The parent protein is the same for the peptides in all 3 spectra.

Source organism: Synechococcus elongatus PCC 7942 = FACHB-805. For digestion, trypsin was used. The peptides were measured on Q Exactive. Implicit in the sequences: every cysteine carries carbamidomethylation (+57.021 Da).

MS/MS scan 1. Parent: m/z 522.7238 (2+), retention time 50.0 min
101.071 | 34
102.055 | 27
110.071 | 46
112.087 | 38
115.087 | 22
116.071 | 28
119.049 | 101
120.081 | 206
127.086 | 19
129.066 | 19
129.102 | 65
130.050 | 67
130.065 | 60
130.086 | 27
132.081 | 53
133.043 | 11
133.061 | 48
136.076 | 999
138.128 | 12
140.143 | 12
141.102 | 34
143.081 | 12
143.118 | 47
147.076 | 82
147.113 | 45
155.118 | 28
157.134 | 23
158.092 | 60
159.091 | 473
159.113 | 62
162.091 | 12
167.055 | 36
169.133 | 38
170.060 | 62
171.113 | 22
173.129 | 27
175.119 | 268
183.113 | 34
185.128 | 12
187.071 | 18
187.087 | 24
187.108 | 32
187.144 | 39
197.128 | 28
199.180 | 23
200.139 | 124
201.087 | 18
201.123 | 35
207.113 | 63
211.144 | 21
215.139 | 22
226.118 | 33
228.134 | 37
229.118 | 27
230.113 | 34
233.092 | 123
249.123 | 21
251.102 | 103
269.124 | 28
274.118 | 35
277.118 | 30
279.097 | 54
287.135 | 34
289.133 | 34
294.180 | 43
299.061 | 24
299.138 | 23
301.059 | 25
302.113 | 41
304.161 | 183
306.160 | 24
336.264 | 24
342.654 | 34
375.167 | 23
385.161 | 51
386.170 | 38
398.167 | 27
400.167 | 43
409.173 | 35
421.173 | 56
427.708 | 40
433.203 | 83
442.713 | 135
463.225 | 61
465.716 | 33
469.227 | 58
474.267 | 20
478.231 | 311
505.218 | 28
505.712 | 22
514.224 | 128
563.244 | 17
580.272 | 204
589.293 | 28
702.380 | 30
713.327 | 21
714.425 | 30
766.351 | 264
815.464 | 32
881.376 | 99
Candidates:
  YDWFEER (prob. 99%)
Annotation: 175.119 is y1, 304.161 is y2, 433.203 is y3, 580.272 is y4, 766.351 is y5, 881.376 is y6, 279.097 is b2, 158.092 is y1-NH3, 287.135 is y2-NH3, 563.244 is y4-NH3, 375.167 is y5-NH3++, 251.102 is a2, 249.123 is FE-CO internal, 274.118 is DW-CO internal, 277.118 is FE internal, 302.113 is DW internal, 102.055 is E immonium, 112.087 is R-NH3 immonium, 120.081 is F immonium, 136.076 is Y immonium, 159.091 is W immonium

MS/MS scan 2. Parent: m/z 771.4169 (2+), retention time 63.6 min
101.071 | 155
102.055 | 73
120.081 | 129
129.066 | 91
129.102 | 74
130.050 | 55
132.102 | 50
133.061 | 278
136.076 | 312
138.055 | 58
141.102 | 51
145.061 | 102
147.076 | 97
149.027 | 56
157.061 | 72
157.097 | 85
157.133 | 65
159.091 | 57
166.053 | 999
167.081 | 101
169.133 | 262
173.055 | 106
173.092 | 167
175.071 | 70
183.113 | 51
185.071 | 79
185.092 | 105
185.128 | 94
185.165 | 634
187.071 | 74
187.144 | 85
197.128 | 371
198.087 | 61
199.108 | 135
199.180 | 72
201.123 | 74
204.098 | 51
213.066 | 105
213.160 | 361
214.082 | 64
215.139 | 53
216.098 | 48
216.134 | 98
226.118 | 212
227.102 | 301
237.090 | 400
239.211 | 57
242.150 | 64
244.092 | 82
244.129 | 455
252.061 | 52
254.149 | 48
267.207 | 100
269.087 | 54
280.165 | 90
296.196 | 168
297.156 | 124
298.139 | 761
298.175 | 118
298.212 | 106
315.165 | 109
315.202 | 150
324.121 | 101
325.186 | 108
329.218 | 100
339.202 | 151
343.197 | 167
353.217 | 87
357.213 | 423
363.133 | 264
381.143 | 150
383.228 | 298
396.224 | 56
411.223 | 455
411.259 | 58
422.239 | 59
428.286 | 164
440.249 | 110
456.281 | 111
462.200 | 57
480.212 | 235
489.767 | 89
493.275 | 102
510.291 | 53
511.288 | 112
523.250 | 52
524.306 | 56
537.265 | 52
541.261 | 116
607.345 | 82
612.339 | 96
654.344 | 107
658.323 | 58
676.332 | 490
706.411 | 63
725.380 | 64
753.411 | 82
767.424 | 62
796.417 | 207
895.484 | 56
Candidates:
  IVSGVPEAIPVVGSAM(+15.99) (prob. 99%)
Annotation: 166.053 is y1, 237.090 is y2, 324.121 is y3, 381.143 is y4, 480.212 is y5, 676.332 is y7, 213.160 is b2, 357.213 is b4, 456.281 is b5, 753.411 is b8, 173.092 is y2-CH4SO, 363.133 is y4-H2O, 462.200 is y5-H2O, 658.323 is y7-H2O, 339.202 is b4-H2O, 185.165 is a2, 329.218 is a4, 428.286 is a5, 198.087 is GSA-H2O internal, 216.098 is GSA internal, 226.118 is VSG-H2O internal, 244.129 is VSG internal, 254.149 is GVP internal, 296.196 is PVV internal, 298.139 is PEA internal, 315.165 is VGSA internal, 343.197 is VSGV internal, 353.217 is PVVG internal, 411.223 is PEAI internal, 440.249 is PVVGS internal, 511.288 is PVVGSA internal, 607.345 is PEAIPV internal, 102.055 is E immonium

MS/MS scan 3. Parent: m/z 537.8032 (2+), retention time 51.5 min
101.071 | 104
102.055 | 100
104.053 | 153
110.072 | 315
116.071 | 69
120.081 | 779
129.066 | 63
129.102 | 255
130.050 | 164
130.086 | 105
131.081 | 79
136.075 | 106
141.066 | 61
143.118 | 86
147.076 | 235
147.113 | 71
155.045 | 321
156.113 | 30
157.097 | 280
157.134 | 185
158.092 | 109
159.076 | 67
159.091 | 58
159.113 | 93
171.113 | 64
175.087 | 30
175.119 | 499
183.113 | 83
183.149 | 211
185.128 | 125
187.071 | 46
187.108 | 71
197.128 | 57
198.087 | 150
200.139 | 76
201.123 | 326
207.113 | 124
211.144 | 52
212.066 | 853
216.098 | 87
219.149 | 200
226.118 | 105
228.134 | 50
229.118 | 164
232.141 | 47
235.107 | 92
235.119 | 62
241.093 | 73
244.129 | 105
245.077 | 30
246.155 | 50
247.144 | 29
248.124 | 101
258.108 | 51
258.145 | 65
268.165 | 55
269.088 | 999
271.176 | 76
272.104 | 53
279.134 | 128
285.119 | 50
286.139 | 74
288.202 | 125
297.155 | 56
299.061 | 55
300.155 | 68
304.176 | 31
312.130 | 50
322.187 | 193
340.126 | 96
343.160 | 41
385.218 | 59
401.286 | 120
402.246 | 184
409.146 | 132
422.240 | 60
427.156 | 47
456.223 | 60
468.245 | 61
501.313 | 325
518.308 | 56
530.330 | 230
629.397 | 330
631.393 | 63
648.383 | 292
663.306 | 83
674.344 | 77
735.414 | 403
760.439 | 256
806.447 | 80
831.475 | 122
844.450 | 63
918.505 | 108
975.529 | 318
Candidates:
  VGSAMVELLR (prob. 99%)
Annotation: 175.119 is y1, 288.202 is y2, 401.286 is y3, 530.330 is y4, 629.397 is y5, 760.439 is y6, 831.475 is y7, 918.505 is y8, 975.529 is y9, 157.097 is b2, 244.129 is b3, 158.092 is y1-NH3, 271.176 is y2-NH3, 226.118 is b3-H2O, 297.155 is b4-H2O, 129.102 is a2, 198.087 is GSA-H2O internal, 216.098 is GSA internal, 102.055 is E immonium, 104.053 is M immonium

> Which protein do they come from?
Cytochrome b6 (petB, Q54711).

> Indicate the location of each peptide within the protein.
YDWFEER (5-11), IVSGVPEAIPVVGSAM (150-165), VGSAMVELLR (161-170).

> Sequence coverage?
28 of 215 amino acid residues (13%).